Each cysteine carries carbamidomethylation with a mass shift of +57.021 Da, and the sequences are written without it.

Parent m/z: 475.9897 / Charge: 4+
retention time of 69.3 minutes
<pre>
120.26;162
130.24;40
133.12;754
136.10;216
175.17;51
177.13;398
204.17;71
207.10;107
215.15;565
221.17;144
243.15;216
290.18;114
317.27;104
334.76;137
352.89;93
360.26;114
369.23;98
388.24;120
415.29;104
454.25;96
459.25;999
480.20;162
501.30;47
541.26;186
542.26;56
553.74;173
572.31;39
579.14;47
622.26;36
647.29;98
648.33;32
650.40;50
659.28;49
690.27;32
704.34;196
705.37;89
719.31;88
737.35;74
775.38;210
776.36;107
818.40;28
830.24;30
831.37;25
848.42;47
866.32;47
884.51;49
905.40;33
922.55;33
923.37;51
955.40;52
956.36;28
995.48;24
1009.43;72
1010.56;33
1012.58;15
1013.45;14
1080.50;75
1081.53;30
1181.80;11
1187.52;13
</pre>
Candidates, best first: no peptide assigned

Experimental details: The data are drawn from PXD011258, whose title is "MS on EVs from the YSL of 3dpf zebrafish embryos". This one is from Danio rerio. Recorded for this sample: material: extracellular vesicles. Proteolysis was carried out with trypsin. Spectra from LTQ Orbitrap, fragmentation method HCD. The fragment scans are low resolution (about ±0.5 m/z).